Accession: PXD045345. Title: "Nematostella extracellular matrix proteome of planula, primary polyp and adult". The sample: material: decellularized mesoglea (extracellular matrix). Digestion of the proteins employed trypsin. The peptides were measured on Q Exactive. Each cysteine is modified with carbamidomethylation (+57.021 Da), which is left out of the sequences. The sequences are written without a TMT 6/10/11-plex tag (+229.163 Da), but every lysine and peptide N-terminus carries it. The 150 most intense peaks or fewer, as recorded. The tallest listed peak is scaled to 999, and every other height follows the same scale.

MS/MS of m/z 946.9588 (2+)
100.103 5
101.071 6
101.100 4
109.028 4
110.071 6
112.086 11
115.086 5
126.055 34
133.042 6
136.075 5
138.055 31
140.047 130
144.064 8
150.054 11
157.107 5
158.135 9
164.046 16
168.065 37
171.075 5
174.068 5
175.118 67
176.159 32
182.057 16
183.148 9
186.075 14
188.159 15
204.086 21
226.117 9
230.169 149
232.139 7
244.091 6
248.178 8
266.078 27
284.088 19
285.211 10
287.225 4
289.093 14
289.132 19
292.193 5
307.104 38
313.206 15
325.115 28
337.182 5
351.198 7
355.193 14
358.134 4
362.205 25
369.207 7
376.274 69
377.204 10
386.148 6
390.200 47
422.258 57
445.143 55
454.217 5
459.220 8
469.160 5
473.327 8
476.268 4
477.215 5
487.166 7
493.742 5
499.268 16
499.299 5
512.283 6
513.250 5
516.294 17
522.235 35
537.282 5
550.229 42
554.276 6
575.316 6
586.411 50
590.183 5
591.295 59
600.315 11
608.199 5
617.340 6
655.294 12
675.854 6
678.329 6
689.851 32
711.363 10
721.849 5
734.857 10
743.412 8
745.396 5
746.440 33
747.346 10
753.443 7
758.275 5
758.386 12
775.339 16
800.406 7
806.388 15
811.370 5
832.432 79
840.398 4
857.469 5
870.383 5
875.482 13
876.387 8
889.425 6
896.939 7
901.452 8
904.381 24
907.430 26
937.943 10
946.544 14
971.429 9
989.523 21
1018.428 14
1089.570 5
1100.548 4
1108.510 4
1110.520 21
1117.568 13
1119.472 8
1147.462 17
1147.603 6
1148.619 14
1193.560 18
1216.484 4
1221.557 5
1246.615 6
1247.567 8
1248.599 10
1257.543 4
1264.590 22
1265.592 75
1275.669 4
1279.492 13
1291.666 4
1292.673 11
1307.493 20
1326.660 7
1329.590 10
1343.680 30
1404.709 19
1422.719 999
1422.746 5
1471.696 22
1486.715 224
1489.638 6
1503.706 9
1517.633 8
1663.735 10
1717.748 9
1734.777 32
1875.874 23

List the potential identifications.
CCPQENECPLK, 0.99

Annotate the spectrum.
101.071 (Q immonium); 133.042 (C(cam) immonium); 230.169 (cleaved tag); 362.205 (a1); 376.274 (y1); 386.148 (int CPQ); 390.200 (b1); 522.235 (a2); 550.229 (b2); 586.411 (y3); 746.440 (y4); 747.346 (a4); 758.275 (int PQENEC); 775.339 (b4); 857.469 (y5-H2O); 875.482 (y5); 876.387 (a5); 904.381 (b5); 937.943 (precursor-H2O++); 989.523 (y6); 1018.428 (b6); 1100.548 (y7-H2O); 1119.472 (a7); 1147.462 (b7); 1246.615 (y8); 1307.493 (b8); 1326.660 (y9-NH3); 1343.680 (y9); 1489.638 (a10); 1503.706 (y10); 1517.633 (b10)

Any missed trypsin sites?
Zero missed sites.

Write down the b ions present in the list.
b1, b2, b4, b5, b6, b7, b8 and b10.